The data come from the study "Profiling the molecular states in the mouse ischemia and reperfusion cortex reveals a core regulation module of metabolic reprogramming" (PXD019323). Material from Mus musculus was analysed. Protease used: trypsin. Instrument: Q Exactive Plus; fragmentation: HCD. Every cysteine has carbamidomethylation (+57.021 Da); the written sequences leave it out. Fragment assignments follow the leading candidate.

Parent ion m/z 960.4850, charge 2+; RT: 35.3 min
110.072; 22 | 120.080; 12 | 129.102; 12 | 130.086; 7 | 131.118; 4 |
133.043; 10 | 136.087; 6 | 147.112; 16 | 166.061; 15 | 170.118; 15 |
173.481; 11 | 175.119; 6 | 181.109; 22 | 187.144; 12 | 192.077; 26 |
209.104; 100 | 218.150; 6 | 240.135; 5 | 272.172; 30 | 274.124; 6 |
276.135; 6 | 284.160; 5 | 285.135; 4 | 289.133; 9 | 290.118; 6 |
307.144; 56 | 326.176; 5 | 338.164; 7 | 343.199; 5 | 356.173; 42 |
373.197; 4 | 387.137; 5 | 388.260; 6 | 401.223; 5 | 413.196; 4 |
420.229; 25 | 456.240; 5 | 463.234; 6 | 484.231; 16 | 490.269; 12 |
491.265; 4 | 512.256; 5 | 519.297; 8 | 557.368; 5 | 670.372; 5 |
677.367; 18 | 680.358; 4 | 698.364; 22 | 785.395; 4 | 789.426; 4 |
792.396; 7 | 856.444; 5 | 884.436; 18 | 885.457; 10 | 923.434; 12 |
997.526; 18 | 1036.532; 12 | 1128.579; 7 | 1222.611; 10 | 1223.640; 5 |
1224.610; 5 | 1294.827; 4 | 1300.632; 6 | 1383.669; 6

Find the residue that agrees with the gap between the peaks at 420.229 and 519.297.
The spacing of 99.068 matches valine (V), whose residue mass is 99.068.

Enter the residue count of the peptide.
15 residues long.

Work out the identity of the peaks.
147.112: y1 +K | 307.144: y2 +C | 420.229: y3 +L | 519.297: y4 +V | 677.367: y6 +GT | 792.396: y7 +D | 923.434: y8 +M | 1036.532: y9 +L | 1222.611: y10 +W | 856.444: y13^2 +FQK[hydroxyisobutyryl] | 209.104: b2 +AH | 356.173: b3 +F | 484.231: b4 +Q | 698.364: b5 +K[hydroxyisobutyryl] | 884.436: b6 +W | 997.526: b7 +L | 1128.579: b8 +M | 1300.632: b10 +DG | 129.102: y1-H2O | 130.086: y1-NH3 | 289.133: y2-H2O | 290.118: y2-NH3 | 338.164: b3-H2O | 680.358: b5-H2O | 490.269: b7-H2O^2 | 1383.669: b11-H2O | 181.109: a2 | 456.240: a4 | 670.372: a5 | 274.124: internal LC | 276.135: internal FQ | 285.135: internal HF | 343.199: internal QK[hydroxyisobutyryl] | 401.223: internal K[hydroxyisobutyryl]W | 413.196: internal HFQ | 110.072: imm H | 120.080: imm F | 133.043: imm C(cam)

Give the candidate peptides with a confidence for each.
AHFQK[hydroxyisobutyryl]WLMDGTVLCK
Chance of being right: 0.90

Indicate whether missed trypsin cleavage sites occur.
Count: 0.